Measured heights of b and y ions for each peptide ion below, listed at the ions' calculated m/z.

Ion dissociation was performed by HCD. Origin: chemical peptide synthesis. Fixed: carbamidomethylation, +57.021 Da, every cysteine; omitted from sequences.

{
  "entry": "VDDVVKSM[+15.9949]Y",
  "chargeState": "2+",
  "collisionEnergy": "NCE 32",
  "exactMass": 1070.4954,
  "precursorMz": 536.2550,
  "peaks": {"182.08": [6098, "y1"],"215.10": [6699, "b2"],"329.12": [1000, "y2"],"330.13": [9999, "b3"],"416.15": [2199, "y3"],"429.20": [2300, "b4"],"544.24": [6699, "y4"],"643.31": [8998, "y5"],"742.38": [2500, "y6"],"857.41": [4699, "y7"],"972.43": [3999, "y8"]}
}

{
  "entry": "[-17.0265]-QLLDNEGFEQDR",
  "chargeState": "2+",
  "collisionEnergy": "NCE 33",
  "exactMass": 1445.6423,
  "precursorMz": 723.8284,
  "peaks": {"175.12": [2800, "y1"],"225.12": [400, "b2"],"290.15": [1800, "y2"],"338.21": [1899, "b3"],"418.20": [3200, "y3"],"453.23": [900, "b4"],"547.25": [4599, "y4"],"567.28": [500, "b5"],"694.32": [2500, "y5"],"696.32": [2199, "b6"],"751.34": [9999, "y6"],"753.34": [200, "b7"],"880.38": [3000, "y7"],"994.42": [2400, "y8"],"1109.45": [2199, "y9"]}
}

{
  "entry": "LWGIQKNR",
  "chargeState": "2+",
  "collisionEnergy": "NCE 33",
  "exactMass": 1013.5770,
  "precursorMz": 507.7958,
  "peaks": {"175.12": [1400, "y1"],"289.16": [400, "y2"],"300.17": [1000, "b2"],"329.70": [300, "y5 2+"],"357.19": [700, "b3"],"358.21": [1400, "y6 2+"],"417.26": [700, "y3"],"451.25": [2900, "y7 2+"],"545.32": [1999, "y4"],"658.40": [700, "y5"],"715.42": [9999, "y6"],"901.50": [1700, "y7"]}
}

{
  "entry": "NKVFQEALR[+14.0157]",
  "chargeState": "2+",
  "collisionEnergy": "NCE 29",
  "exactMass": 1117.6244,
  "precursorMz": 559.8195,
  "peaks": {"189.13": [700, "y1"],"243.15": [2900, "b2"],"302.22": [200, "y2"],"342.21": [3601, "b3"],"373.26": [600, "y3"],"489.28": [500, "b4"],"502.30": [900, "y4"],"502.80": [1600, "y8 2+"],"617.34": [200, "b5"],"630.36": [1700, "y5"],"746.38": [100, "b6"],"777.43": [9999, "y6"],"876.49": [7402, "y7"]}
}

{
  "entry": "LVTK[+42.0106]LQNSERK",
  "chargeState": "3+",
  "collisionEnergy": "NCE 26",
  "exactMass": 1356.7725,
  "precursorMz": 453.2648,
  "peaks": {"213.16": [1000, "b2"],"303.21": [200, "y2"],"381.20": [100, "y6 2+"],"432.26": [100, "y3"],"437.74": [500, "y7 2+"],"519.29": [300, "y4"],"522.79": [1000, "y8 2+"],"573.32": [9999, "y9 2+"],"622.85": [2500, "y10 2+"],"633.33": [700, "y5"],"761.39": [800, "y6"],"874.47": [1500, "y7"]}
}

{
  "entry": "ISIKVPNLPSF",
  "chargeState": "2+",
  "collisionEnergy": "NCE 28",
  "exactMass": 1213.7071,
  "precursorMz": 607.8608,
  "peaks": {"166.09": [400, "y1"],"201.12": [1100, "b2"],"253.12": [1100, "y2"],"350.17": [9999, "y3"],"376.74": [200, "b7 2+"],"433.28": [600, "b8 2+"],"442.30": [700, "b4"],"463.26": [600, "y4"],"481.81": [300, "b9 2+"],"541.37": [2600, "b5"],"638.42": [200, "b6"],"674.35": [1600, "y6"],"752.47": [1999, "b7"],"773.42": [700, "y7"],"865.55": [8700, "b8"],"901.51": [1000, "y8"],"1014.60": [1100, "y9"],"1049.64": [200, "b10"],"1101.63": [1200, "y10"]}
}

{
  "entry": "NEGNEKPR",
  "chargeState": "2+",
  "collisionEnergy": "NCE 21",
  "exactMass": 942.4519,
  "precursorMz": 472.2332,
  "peaks": {"244.09": [5400, "b2"],"272.17": [3601, "y2"],"301.11": [800, "b3"],"350.69": [5698, "y6 2+"],"400.27": [2199, "y3"],"415.16": [400, "b4"],"415.21": [3899, "y7 2+"],"529.31": [1200, "y4"],"544.20": [1800, "b5"],"643.35": [1300, "y5"],"672.29": [600, "b6"],"700.37": [9999, "y6"],"829.42": [400, "y7"]}
}

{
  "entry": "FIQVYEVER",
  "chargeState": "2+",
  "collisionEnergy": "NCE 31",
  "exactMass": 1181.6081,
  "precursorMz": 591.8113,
  "peaks": {"175.12": [1100, "y1"],"261.16": [1400, "b2"],"304.16": [700, "y2"],"348.17": [500, "y5 2+"],"389.22": [1899, "b3"],"403.23": [1600, "y3"],"532.27": [1400, "y4"],"695.34": [6801, "y5"],"794.40": [6201, "y6"],"922.46": [9999, "y7"]}
}

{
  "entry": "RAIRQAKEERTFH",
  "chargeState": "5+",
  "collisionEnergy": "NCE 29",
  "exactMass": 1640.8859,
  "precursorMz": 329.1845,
  "peaks": {"156.08": [9999, "y1"],"228.15": [1899, "b2"],"249.17": [8598, "b4 2+"],"280.65": [800, "y4 2+"],"303.15": [1000, "y2"],"313.20": [7201, "b5 2+"],"318.53": [800, "b8 3+"],"341.23": [1100, "b3"],"345.17": [2700, "y5 2+"],"348.72": [3899, "b6 2+"],"361.54": [200, "b9 3+"],"404.19": [300, "y3"],"409.69": [3100, "y6 2+"],"412.76": [1200, "b7 2+"],"413.57": [200, "b10 3+"],"434.56": [200, "y10 3+"],"473.74": [300, "y7 2+"],"495.94": [100, "y12 3+"],"497.33": [500, "b4"],"541.81": [100, "b9 2+"],"560.29": [200, "y4"],"625.39": [100, "b5"],"689.34": [300, "y5"],"818.38": [200, "y6"]}
}

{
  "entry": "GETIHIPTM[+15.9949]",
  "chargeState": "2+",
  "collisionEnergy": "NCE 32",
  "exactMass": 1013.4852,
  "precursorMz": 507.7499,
  "peaks": {"166.05": [9999, "y1"],"187.07": [3501, "b2"],"267.10": [3000, "y2"],"288.12": [1400, "b3"],"364.15": [7499, "y3"],"477.24": [1300, "y4"],"538.26": [3798, "b5"],"614.30": [700, "y5"],"651.35": [4399, "b6"],"727.38": [400, "y6"],"748.40": [400, "b7"],"828.43": [1400, "y7"],"849.45": [900, "b8"]}
}

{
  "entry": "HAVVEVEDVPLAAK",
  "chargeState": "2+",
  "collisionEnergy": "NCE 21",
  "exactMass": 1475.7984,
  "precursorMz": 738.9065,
  "peaks": {"209.10": [9999, "b2"],"308.17": [6664, "b3"],"407.24": [3332, "b4"],"499.32": [3332, "y5"],"978.49": [3332, "b9"],"1070.57": [3332, "y10"],"1169.64": [6664, "y11"],"1268.71": [6664, "y12"]}
}